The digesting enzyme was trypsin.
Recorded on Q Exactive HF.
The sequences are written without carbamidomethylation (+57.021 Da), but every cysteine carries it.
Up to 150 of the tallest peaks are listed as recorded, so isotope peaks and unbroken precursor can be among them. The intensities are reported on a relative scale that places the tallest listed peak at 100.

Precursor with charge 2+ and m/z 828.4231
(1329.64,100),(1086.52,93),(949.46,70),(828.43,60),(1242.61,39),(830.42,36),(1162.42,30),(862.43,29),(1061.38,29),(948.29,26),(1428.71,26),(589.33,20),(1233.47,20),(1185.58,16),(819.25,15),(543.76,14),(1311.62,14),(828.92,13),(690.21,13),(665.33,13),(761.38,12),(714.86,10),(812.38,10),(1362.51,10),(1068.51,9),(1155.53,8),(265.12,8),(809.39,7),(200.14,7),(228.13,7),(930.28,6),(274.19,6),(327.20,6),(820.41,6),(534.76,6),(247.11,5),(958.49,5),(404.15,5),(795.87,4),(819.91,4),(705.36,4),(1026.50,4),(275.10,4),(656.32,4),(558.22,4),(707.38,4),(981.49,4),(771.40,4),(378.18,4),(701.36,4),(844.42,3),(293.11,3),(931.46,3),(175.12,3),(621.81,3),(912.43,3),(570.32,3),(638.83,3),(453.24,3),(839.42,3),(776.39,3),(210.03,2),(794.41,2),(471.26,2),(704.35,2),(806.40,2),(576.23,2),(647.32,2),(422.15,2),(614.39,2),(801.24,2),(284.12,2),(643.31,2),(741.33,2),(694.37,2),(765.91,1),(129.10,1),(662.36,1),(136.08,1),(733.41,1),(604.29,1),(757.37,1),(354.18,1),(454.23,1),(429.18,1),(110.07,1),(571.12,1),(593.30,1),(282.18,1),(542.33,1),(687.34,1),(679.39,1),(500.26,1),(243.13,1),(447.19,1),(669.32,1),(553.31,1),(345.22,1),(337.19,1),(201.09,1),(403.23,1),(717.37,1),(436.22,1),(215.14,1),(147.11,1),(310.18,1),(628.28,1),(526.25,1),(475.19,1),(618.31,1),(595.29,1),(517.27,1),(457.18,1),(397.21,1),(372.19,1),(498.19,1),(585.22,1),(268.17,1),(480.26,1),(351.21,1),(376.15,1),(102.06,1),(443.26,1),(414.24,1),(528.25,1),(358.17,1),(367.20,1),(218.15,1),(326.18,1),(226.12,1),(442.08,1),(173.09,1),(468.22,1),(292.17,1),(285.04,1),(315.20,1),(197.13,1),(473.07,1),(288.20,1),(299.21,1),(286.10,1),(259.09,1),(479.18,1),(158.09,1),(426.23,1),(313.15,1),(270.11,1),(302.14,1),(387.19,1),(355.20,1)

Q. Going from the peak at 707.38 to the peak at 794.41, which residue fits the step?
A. gap=87.03; residue=serine (S); residue mass=87.03

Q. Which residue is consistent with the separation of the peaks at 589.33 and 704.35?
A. The separation is 115.02, consistent with aspartate (D) at residue mass 115.03.

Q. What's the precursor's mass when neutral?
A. Subtract 1.00728 from the m/z and multiply the result by 2: 1654.832 Da.

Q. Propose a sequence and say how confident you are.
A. NLVSGVHSTGDSVEVR (confident, 99%)

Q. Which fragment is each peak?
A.
102.06 imm. E
110.07 imm. H
158.09 y1-NH3
175.12 y1
200.14 a2
228.13 b2
274.19 y2
284.12 int. DSV-H2O
299.21 a3
302.14 int. DSV
310.18 b3-NH3
327.20 b3
397.21 b4-NH3
403.23 y3
414.24 b4
443.26 a5
453.24 b5-H2O
454.23 b5-NH3
471.26 b5
534.76 y10-H2O 2+
542.33 a6
543.76 y10 2+
570.32 b6
589.33 y5
593.30 y11 2+
618.31 b13-H2O 2+
621.81 y12 2+
656.32 y13-H2O 2+
665.33 y13 2+
679.39 a7
704.35 y6
707.38 b7
714.86 y14 2+
761.38 y7
771.40 y15 2+
794.41 b8
819.91 p-NH3 2+
820.41 p-NH3 2+ 13C
828.43 p 2+
828.92 p 2+ 13C
844.42 y8-H2O
862.43 y8
949.46 y9
1068.51 y10-H2O
1086.52 y10
1185.58 y11
1242.61 y12
1311.62 y13-H2O
1329.64 y13
1428.71 y14

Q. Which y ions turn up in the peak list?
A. y1, y2, y3, y5, y6, y7, y8, y9, y10, y11, y12, y13, y14 and y15.

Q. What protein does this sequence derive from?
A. Rhoptry neck protein RON5 (TGVEG_311470, A0A125YSX9, Toxoplasma gondii), residues 1660 to 1675; it is shared, with other genes numbering 1.

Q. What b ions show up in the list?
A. b2, b3, b4, b5, b6, b7 and b8.